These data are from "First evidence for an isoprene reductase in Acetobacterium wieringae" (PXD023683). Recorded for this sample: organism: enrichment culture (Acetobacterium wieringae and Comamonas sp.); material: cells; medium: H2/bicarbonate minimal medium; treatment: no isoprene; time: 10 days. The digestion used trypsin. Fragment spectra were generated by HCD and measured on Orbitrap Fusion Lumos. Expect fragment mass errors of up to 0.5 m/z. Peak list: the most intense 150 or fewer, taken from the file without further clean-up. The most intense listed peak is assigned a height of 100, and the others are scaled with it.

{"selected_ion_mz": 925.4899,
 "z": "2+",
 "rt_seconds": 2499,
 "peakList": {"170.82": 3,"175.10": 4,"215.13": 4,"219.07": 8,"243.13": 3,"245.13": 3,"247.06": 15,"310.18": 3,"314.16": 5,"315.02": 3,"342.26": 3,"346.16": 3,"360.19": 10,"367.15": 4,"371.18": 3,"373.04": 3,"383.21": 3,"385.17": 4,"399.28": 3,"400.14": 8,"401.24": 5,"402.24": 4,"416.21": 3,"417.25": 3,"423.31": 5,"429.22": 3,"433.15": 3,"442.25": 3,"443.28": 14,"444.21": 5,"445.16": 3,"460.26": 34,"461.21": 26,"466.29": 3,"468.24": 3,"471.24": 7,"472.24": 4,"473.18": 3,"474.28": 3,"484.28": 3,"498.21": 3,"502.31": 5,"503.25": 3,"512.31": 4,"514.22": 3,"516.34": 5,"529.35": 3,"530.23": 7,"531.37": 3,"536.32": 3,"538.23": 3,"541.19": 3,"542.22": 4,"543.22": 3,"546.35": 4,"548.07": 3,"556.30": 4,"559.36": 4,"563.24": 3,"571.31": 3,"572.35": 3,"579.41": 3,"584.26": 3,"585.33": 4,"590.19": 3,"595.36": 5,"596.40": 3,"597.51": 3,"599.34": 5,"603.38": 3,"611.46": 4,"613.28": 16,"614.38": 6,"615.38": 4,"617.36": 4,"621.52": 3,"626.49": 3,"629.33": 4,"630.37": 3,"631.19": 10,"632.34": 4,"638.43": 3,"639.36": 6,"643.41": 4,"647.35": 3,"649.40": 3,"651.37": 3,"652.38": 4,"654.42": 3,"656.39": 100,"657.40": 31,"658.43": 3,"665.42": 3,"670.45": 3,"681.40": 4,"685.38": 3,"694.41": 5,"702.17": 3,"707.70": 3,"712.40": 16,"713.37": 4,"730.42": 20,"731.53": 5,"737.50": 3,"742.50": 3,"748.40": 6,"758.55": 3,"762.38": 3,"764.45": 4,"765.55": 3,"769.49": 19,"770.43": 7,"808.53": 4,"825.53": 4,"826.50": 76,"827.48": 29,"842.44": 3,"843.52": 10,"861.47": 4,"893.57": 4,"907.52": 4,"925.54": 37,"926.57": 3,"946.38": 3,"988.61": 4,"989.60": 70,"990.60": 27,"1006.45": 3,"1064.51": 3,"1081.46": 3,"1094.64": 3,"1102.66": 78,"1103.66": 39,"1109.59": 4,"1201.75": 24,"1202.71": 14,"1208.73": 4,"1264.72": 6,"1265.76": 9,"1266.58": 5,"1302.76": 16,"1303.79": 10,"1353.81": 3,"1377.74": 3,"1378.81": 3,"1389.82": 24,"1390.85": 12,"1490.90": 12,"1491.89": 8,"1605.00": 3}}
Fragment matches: {"175.10": "y1", "460.26": "y4", "559.36": "y5", "656.39": "y6", "769.49": "y7", "826.50": "y8", "989.60": "y9", "1102.66": "y10", "1201.75": "y11", "1302.76": "y12", "1389.82": "y13", "1490.90": "y14", "247.06": "b2", "360.19": "b3", "461.21": "b4", "649.40": "b6", "748.40": "b7", "861.47": "b8", "1081.46": "b10", "245.13": "y2-17", "346.16": "y3-17", "442.25": "y4-18", "638.43": "y6-18", "639.36": "y6-17", "808.53": "y8-18", "342.26": "b3-18", "530.23": "b5-18", "631.19": "b6-18", "730.42": "b7-18", "843.52": "b8-18", "1006.45": "b9-18", "219.07": "a2", "443.28": "y4-17 or b4-18", "531.37": "b5-18 iso1", "632.34": "b6-18 iso1", "657.40": "y6 iso1", "731.53": "b7-18 iso1", "770.43": "y7 iso1", "827.48": "y8 iso1", "990.60": "y9 iso1", "1103.66": "y10 iso1", "1202.71": "y11 iso1", "1303.79": "y12 iso1", "1491.89": "y14 iso1"}
Peptide matches:
1) DMLTSTVLYGIPVPTSR | 0.99
PTMs: none
Formula: C82H136N20O26S
Mass error: -0.2 ppm
Matched intensity: 64%
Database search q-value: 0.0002
Neutral mass: 1848.965 Da
Order taken from the database: D1-M2, P14-S16